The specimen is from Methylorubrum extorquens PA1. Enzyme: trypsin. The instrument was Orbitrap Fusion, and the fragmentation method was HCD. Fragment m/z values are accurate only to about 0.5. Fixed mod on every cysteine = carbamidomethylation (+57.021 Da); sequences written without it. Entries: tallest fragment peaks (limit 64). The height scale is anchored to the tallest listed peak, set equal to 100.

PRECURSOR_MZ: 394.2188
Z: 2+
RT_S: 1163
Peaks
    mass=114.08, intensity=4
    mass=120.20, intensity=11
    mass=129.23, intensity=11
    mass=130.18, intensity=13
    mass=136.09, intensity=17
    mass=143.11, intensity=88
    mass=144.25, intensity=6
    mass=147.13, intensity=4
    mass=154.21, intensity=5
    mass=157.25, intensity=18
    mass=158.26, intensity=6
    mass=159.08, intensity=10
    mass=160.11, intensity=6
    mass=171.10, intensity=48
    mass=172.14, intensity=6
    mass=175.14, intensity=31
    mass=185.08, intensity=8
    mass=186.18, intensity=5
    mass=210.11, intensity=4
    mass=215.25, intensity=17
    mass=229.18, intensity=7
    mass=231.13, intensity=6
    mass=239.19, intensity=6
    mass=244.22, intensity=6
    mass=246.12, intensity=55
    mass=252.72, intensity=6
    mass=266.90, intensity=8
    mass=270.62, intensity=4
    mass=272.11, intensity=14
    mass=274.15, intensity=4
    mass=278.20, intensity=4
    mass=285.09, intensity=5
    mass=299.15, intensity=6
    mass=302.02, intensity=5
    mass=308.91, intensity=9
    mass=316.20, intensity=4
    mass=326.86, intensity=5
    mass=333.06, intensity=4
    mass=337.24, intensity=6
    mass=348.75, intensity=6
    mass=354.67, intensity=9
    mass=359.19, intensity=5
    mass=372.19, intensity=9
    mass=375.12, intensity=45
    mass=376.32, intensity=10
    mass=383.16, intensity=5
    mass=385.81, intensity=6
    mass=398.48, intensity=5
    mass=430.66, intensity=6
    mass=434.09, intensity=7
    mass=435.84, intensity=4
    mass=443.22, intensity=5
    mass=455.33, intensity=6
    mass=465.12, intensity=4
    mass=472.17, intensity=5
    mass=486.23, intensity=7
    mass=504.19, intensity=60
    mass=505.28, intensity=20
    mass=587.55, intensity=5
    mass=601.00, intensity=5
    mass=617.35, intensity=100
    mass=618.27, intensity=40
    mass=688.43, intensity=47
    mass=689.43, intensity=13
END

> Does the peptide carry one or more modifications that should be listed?
No, none.

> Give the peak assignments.
175.14 = y1 +R; 246.12 = y2 +A; 375.12 = y3 +E; 504.19 = y4 +E; 617.35 = y5 +L; 688.43 = y6 +A; 171.10 = b2 +VA; 229.18 = y2-NH3; 486.23 = y4-H2O; 143.11 = a2; 505.28 = y4 13C; 618.27 = y5 13C; 689.43 = y6 13C

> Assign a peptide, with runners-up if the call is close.
VALEEAR, probability 99%

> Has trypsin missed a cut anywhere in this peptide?
No, none.

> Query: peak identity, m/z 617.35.
m/z 617.35 is labelled y5, which refers to the last 5 residues (LEEAR), charge 1+.